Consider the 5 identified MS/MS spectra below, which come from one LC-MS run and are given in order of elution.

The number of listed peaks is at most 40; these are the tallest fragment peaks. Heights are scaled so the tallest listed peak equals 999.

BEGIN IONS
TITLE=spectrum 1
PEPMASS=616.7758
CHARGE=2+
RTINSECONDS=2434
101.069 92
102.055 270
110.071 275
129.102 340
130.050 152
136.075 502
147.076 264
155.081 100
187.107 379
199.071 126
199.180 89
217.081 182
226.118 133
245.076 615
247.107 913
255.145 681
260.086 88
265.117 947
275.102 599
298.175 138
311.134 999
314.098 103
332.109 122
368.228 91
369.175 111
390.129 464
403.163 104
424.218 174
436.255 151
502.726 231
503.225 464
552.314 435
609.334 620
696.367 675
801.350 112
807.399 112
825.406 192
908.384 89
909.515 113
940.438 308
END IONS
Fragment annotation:
m/z 102.06: a(1)
m/z 110.07: Imm-H
m/z 136.08: Imm-Y
m/z 155.08: internal GP
m/z 199.07: internal ES-18
m/z 217.08: internal ES
m/z 245.08: internal DE
m/z 255.15: y(2)
m/z 265.12: a(2)
m/z 275.10: b(2)-18
m/z 298.18: internal PSI
m/z 314.10: internal DES-18
m/z 332.11: internal DES
m/z 368.23: y(3)
m/z 390.13: b(3)-18
m/z 552.31: y(5)
m/z 609.33: y(6)
m/z 696.37: y(7)
m/z 807.40: y(8)-18
m/z 825.41: y(8)
m/z 940.44: y(9)
First choice: EYDESGPSIVH
Estimated confidence: 99%
Molecular formula: C53H77N13O21
Theoretical neutral mass: 1231.5357 Da
Precursor error: +1.1 ppm
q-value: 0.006
Observed mass: 1231.537 Da
Residues the ladder does not order: E1-Y2, P7-S8, V10-H11

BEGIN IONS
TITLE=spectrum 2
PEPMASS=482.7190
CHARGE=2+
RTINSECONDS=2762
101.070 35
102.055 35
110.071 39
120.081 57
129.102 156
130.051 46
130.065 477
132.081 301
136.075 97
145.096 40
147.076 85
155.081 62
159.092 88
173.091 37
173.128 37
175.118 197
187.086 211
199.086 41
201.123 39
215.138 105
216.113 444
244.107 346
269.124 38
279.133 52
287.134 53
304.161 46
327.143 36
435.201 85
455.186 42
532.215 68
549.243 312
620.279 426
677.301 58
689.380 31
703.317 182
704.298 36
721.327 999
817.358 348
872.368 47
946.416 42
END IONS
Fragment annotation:
m/z 102.06: Imm-E
m/z 145.10: internal TA-28
m/z 155.08: internal TA-18
m/z 159.09: Imm-W
m/z 173.09: internal TA
m/z 175.12: y(1)
m/z 216.11: a(2)
m/z 244.11: b(2)
m/z 287.13: y(2)-17
m/z 304.16: y(2)
m/z 327.14: b(3)-18
m/z 435.20: y(3)
m/z 532.22: y(4)-17
m/z 549.24: y(4)
m/z 620.28: y(5)
m/z 703.32: y(6)-18
m/z 704.30: y(6)-17
m/z 721.33: y(6)
First choice: GWTANMER
Estimated confidence: 99%
Molecular formula: C40H61N13O13S
Theoretical neutral mass: 963.4233 Da
Precursor error: +0.2 ppm
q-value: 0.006
Observed mass: 963.423 Da
Residues the ladder does not order: G1-W2

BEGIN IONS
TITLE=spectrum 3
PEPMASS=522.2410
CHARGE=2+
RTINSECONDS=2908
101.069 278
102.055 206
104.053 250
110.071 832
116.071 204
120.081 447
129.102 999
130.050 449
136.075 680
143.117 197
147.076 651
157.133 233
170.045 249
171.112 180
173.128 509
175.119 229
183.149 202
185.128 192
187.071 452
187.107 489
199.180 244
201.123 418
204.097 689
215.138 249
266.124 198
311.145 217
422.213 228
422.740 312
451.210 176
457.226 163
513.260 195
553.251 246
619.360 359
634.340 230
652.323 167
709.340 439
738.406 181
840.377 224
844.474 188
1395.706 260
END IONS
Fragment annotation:
m/z 104.05: Imm-M
m/z 110.07: Imm-H
m/z 130.05: y(1)-17
m/z 147.08: y(1)
m/z 187.07: y(2)-17
m/z 204.10: y(2)
m/z 266.12: b(2)
m/z 422.21: b(4)
m/z 553.25: b(5)
m/z 652.32: b(6)
m/z 709.34: b(7)
m/z 840.38: b(8)
First choice: HQGVMVGMGQ
Estimated confidence: 99%
Molecular formula: C42H70N14O13S2
Theoretical neutral mass: 1042.4688 Da
Precursor error: -1.3 ppm
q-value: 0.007
Observed mass: 1042.467 Da
Residues the ladder does not order: H1-Q2, G3-V4

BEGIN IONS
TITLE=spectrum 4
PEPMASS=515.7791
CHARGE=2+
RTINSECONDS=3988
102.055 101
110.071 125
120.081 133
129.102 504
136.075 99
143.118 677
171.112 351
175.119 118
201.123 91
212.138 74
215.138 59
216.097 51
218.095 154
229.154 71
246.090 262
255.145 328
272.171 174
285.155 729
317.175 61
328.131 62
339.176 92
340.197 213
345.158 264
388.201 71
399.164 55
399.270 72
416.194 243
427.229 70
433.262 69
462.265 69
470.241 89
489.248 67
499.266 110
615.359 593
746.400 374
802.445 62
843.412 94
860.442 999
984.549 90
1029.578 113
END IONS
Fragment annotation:
m/z 120.08: Imm-F
m/z 143.12: a(2)
m/z 171.11: b(2)
m/z 175.12: y(1)
m/z 218.10: internal NM-28
m/z 246.09: internal NM
m/z 255.15: y(2)-17
m/z 272.17: y(2)
m/z 285.16: b(3)
m/z 345.16: internal VNM
m/z 388.20: a(4)
m/z 399.16: b(4)-17
m/z 416.19: b(4)
m/z 499.27: y(4)-17
m/z 615.36: y(5)
m/z 746.40: y(6)
m/z 843.41: y(7)-17
m/z 860.44: y(7)
First choice: AVNMVPFPR
Estimated confidence: 95%
Molecular formula: C47H75N13O11S
Theoretical neutral mass: 1029.5430 Da
Precursor error: +0.7 ppm
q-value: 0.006
Observed mass: 1029.544 Da
Residues the ladder does not order: A1-V2, V5-F7

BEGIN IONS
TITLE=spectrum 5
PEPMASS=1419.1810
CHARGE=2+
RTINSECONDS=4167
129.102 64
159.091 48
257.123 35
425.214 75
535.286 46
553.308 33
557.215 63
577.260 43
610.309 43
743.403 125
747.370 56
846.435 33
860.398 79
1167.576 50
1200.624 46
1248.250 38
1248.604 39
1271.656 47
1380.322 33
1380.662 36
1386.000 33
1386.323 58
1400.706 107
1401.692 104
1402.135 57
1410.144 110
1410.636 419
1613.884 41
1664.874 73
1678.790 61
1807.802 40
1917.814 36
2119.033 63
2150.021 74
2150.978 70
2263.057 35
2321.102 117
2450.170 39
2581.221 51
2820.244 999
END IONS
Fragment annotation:
m/z 159.09: Imm-W
m/z 257.12: b(2)
m/z 557.22: b(4)-17
m/z 610.31: y(4)
m/z 747.37: y(5)
m/z 846.44: y(6)
m/z 1200.62: y(10)
m/z 1271.66: y(11)
m/z 1400.71: y(12)
m/z 1678.79: y(14)
m/z 2450.17: y(20)
m/z 2581.22: y(21)
First choice: QQMWISKQEYDEAGPSIVHRKC(cam)F
Estimated confidence: 90%
Molecular formula: C125H189N35O37S2
Theoretical neutral mass: 2836.3425 Da
Precursor error: +1.7 ppm
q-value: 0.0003
Observed mass: 2836.347 Da
Residues the ladder does not order: W4-E9, Y10-D11, G14-I17, R20-F23

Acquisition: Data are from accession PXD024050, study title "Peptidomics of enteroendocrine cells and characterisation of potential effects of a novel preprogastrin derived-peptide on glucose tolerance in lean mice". The specimen is from Mus musculus. Note that the peptides were measured with no protease digestion. The mass spectrometer used for acquisition was Q Exactive.